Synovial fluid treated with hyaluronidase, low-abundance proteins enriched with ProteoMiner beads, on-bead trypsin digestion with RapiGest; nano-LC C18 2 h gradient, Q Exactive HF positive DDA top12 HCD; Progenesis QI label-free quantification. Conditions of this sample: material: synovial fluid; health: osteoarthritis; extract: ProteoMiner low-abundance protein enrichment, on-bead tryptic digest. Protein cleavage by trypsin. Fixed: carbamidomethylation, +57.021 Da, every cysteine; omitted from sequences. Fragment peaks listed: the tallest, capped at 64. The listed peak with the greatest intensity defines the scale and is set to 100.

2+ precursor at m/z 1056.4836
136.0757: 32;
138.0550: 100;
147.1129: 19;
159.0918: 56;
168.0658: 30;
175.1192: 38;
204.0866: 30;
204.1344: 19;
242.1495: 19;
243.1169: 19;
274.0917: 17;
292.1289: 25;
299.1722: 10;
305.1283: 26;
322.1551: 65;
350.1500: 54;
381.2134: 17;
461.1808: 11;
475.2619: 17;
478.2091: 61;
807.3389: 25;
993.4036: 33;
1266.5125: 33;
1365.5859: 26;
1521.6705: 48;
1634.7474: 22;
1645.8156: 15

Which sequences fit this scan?
WYQIGVVSWGEGCDRN(deam)GK (confidence 98%)

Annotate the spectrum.
  147.11 y1
  204.13 y2
  475.26 y4
  807.34 y7
  993.40 y9
  1266.51 y11
  1365.59 y12
  1521.67 y14
  1634.75 y15
  350.15 b2
  478.21 b3
  461.18 b3-NH3
  322.16 a2
  242.15 internal-QI
  292.13 internal-YQ
  299.17 internal-QIG
  136.08 immonium Y
  159.09 immonium W

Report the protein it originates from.
Prothrombin (F2, F7BFJ1), residues 582 to 599.